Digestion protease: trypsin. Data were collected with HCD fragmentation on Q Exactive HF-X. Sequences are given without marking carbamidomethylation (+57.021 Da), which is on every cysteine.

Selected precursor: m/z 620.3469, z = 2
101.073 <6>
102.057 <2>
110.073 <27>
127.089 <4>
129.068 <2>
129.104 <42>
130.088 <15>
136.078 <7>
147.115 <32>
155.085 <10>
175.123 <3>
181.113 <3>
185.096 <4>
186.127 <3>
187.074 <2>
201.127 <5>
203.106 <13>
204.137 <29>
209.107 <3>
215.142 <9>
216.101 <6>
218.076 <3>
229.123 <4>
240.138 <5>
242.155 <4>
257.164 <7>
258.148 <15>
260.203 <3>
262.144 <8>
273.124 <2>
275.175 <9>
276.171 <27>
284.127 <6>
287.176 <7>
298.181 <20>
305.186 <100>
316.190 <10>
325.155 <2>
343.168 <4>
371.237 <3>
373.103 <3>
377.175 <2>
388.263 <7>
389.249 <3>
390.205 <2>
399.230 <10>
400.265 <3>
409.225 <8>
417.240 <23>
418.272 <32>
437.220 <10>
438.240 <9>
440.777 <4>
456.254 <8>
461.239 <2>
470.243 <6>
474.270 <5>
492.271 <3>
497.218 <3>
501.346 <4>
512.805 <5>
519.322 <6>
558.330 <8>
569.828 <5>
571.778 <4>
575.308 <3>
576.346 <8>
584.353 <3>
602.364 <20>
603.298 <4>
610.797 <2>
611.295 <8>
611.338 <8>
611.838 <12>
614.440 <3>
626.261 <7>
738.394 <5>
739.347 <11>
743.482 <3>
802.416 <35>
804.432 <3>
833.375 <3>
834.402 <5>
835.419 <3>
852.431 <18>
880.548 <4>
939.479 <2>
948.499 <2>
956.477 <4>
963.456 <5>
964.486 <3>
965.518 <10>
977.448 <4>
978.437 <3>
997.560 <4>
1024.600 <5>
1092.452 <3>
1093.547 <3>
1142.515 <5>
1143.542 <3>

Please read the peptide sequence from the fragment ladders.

For the precursor at m/z 620.3469 in charge state 2+, the neutral mass is 1238.679 Da.

y-ion ladder, read starting at the C-terminus, from H2O plus a proton (19.018):
y1 147.115: +128.097 = K
y2 275.175: +128.060 = Q
y3 388.263: +113.088 = L/I
y4 501.346: +113.083 = L/I
y5 614.440: +113.094 = L/I
y6 743.482: +129.042 = E
y7 880.548: +137.066 = H
y9 1024.600: +144.052 = a gap that could be G + S
How far from the last y ion to MH+? 215.09 = a gap that could be N + T, or Q + S

b series, read from the N-terminus, starting from a proton (1.007):
b2 216.101: +215.094 = a gap that could be N + T, or Q + S
b3 273.124: +57.023 = G
b5 497.218: +224.094 = a gap that could be H + S
b6 626.261: +129.043 = E
b7 739.347: +113.086 = L/I
b8 852.431: +113.084 = L/I
b9 965.518: +113.087 = L/I
What is left from the last b ion to MH+ less water: 256.16 = a gap that could be K + Q

b 273.124 plus y 880.548 differs from the neutral mass plus two protons by 87.02 = S

That gives (215.094 Da)GSHELLLQK; these steps do not settle the rest. Read L as L or I.

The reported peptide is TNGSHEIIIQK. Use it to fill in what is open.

TN accounts for the 215.094 gap (calc. 215.091).
Whole peptide: calculated 1238.662 Da, measured 1238.679.

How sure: firm
Assignments: 101.073 = Imm-Q; 102.057 = Imm-E; 110.073 = Imm-H; 129.104 = y1-H2O; 130.088 = y1-NH3; 147.115 = y1; 216.101 = b2; 257.164 = y2-H2O; 258.148 = y2-NH3; 273.124 = b3; 275.175 = y2; 371.237 = y3-NH3; 388.263 = y3; 440.777 = y7++; 497.218 = b5; 501.346 = y4; 512.805 = y9++; 569.828 = y10++; 611.338 = parent-H2O++; 611.838 = parent-NH3++; 614.440 = y5; 626.261 = b6; 739.347 = b7; 743.482 = y6; 852.431 = b8; 880.548 = y7; 948.499 = b9-NH3; 965.518 = b9; 1024.600 = y9